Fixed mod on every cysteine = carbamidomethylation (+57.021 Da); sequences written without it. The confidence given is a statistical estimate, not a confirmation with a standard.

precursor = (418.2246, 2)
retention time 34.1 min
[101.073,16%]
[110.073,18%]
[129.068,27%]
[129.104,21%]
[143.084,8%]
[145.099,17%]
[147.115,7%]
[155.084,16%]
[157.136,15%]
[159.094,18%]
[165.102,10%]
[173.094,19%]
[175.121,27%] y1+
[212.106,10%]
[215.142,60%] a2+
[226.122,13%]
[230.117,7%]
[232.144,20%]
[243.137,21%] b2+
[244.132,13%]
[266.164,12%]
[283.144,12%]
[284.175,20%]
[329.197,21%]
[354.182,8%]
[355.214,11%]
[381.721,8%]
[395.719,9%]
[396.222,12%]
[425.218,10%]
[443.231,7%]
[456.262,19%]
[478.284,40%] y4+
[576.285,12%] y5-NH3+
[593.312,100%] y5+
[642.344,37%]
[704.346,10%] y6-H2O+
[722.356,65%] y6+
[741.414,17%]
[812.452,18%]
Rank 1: IEDGFVR, 0.99
PTMs: none
Chemical formula: C37H58N10O12
Matched intensity: 41%
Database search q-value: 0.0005
Source protein: N-acetylglucosamine-6-phosphate deacetylase (nagA, A0AAW9JQN7)
Residues: 18-24
Neutral mass: 834.435 Da
Residues the ladder does not order: G4-V6
Probable co-eluting peptide: AGATAAAVWTAHK (3+, m/z 418.90): 129.07 (b2+), 147.12 (y1+), 284.18 (y2+), 355.21 (y3+), 443.23 (b6+), 456.26 (y4+), 642.34 (y5+), 741.41 (y6+), 812.45 (y7+)

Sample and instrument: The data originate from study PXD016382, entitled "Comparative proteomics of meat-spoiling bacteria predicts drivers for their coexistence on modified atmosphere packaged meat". Experimental condition: material: bacterial cells; medium: meat simulation medium; time: exponential growth phase. Proteins were proteolysed with trypsin. Peptides were fragmented with HCD and the spectra were recorded on Q Exactive HF-X.